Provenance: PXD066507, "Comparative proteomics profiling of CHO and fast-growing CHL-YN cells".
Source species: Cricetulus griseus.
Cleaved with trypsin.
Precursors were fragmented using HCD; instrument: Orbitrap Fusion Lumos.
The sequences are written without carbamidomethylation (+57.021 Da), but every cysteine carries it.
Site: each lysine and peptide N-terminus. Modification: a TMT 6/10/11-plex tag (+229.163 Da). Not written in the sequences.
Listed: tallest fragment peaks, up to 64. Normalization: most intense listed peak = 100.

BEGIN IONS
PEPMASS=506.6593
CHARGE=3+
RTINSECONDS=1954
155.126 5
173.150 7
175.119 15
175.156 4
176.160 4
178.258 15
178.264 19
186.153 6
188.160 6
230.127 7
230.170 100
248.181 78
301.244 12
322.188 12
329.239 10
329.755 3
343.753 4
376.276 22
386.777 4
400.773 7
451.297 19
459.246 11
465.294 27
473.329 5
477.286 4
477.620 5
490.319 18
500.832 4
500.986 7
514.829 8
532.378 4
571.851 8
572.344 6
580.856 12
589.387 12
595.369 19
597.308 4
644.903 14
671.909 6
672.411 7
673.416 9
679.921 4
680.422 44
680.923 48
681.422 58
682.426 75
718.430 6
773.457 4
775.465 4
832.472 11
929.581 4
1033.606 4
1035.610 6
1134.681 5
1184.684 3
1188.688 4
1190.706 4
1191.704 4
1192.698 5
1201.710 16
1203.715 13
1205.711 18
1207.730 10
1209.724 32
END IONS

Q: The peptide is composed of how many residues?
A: It contains 7 residues.

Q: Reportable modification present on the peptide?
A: No, nothing to report.

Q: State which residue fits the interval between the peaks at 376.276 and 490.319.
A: Here the gap is 114.043, a match for asparagine (N) with its residue mass of 114.043.

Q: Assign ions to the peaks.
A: 230.170 (intact tag) | 301.244 (a1) | 329.239 (b1) | 343.753 (b2^2) | 376.276 (y1) | 400.773 (b3^2) | 465.294 (b4^2) | 490.319 (y2) | 500.986 (precursor-NH3^3) | 514.829 (b5^2) | 571.851 (b6^2) | 589.387 (y3) | 595.369 (y6^2) | 718.430 (y4) | 832.472 (y5) | 929.581 (b4)

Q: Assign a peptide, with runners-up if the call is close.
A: VKNEVNK
Confidence: firm, 99%

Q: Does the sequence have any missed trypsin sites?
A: 1 missed, following K2.

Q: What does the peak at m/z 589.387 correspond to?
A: That's y3 at m/z 589.387, in other words the last 3 residues (VNK), charge 1+.